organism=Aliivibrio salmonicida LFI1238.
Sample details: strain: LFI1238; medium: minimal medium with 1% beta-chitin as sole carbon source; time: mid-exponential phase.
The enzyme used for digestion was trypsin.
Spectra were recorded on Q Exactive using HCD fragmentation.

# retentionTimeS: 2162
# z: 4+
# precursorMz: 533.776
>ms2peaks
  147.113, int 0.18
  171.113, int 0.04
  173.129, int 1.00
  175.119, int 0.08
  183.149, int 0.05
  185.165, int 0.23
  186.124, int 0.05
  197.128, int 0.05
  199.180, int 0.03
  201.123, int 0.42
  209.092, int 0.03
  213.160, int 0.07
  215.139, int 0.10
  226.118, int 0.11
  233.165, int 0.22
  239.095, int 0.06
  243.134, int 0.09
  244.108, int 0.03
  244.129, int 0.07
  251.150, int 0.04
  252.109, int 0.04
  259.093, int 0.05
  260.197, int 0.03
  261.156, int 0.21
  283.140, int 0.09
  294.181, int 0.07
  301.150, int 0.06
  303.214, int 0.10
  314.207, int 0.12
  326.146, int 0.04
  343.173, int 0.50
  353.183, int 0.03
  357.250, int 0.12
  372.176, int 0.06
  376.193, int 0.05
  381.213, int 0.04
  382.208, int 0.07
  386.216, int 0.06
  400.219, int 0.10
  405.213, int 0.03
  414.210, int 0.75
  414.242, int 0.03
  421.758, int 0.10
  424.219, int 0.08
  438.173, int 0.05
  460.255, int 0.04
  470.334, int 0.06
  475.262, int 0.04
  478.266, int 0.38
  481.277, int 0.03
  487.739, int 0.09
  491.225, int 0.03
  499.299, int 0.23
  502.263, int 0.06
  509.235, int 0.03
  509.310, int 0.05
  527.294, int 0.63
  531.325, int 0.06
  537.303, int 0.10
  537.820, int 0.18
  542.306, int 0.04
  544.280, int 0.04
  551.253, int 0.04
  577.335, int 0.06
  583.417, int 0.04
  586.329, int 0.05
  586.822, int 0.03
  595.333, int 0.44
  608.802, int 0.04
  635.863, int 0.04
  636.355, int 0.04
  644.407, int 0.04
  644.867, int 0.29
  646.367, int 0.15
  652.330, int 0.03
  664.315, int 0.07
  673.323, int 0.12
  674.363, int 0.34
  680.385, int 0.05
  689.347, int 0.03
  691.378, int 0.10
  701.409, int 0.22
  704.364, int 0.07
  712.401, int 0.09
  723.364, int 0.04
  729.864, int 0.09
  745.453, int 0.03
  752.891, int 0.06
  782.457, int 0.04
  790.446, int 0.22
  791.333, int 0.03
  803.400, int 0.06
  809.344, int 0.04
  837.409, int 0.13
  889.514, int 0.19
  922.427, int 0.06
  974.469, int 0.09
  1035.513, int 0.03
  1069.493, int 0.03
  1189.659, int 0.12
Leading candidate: RADAIFIEELHNADLYNK [99%]
Elemental formula: C95H146N26O30; Bond coverage: 15 of 17; Protein: GMP synthase [glutamine-hydrolyzing] (guaA, B6EGZ6); Order taken from the database: R1-D3
Fragment assignments:
- 147.113: y1
- 244.129: y2-NH3
- 261.156: y2
- 326.146: b3-NH3
- 343.173: b3
- 353.183: y6-H2O^2
- 372.176: int(IEE)
- 386.216: a4
- 414.210: b4
- 424.219: y3
- 438.173: int(HNAD)
- 487.739: y8^2
- 499.299: a5
- 509.235: int(EELH)
- 527.294: b5
- 537.303: y4
- 544.280: y9^2
- 608.802: y10^2
- 646.367: a6
- 652.330: y5
- 664.315: y11-H2O^2
- 673.323: y11^2
- 674.363: b6
- 723.364: y6
- 729.864: y12^2
- 803.400: y13^2
- 837.409: y7
- 974.469: y8